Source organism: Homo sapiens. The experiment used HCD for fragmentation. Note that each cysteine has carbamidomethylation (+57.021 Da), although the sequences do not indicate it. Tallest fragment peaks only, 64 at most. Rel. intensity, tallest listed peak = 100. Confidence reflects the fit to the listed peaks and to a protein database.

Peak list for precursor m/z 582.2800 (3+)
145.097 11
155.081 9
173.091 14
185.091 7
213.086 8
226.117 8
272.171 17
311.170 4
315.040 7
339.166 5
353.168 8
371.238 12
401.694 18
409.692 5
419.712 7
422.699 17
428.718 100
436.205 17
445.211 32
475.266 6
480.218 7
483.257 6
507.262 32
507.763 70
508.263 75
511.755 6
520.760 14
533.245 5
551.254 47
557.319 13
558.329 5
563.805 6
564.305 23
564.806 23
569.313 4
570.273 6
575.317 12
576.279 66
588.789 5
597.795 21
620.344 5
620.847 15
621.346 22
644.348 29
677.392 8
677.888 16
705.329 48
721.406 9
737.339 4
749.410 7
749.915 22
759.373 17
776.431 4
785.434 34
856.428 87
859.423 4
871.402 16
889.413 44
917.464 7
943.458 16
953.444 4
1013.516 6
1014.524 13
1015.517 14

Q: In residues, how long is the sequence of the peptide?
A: Length: 17 residues.

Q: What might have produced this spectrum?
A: SPSHAAPGPSPDSWVPR
Match confidence: firm, 99%

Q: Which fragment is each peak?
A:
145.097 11 ?
155.081 9 internal-PG
173.091 14 ?
185.091 7 b2
213.086 8 internal-PD
226.117 8 internal-APG
272.171 17 y2
311.170 4 ?
315.040 7 ?
339.166 5 internal-PGPS
353.168 8 b8++
371.238 12 y3
401.694 18 b9++
409.692 5 ?
419.712 7 y7-H2O++
422.699 17 ?
428.718 100 y7++
436.205 17 b10-H2O++
445.211 32 b10++
475.266 6 ?
480.218 7 b5
483.257 6 ?
507.262 32 ?
507.763 70 ?
508.263 75 ?
511.755 6 y9-H2O++
520.760 14 y9++
533.245 5 b6-H2O
551.254 47 b6
557.319 13 y4
558.329 5 ?
563.805 6 ?
564.305 23 ?
564.806 23 ?
569.313 4 ?
570.273 6 ?
575.317 12 ?
576.279 66 precursor-H2O+++
588.789 5 y11-H2O++
597.795 21 y11++
620.344 5 ?
620.847 15 ?
621.346 22 ?
644.348 29 y5
677.392 8 ?
677.888 16 ?
705.329 48 b8
721.406 9 ?
737.339 4 b15++
749.410 7 ?
749.915 22 ?
759.373 17 y6
776.431 4 ?
785.434 34 ?
856.428 87 y7
859.423 4 ?
871.402 16 b10-H2O
889.413 44 b10
917.464 7 ?
943.458 16 y8
953.444 4 ?
1013.516 6 ?
1014.524 13 ?
1015.517 14 ?

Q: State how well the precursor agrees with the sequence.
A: The m/z should be 582.2849 in theory, so the error is -8.4 ppm.

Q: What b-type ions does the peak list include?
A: b2, b5, b6, b8, b9, b10 and b15.

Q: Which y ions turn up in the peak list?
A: y2, y3, y4, y5, y6, y7, y8, y9 and y11.

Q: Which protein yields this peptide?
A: F-BAR domain only protein 1 (FCHO1, O14526), residues 479 to 495.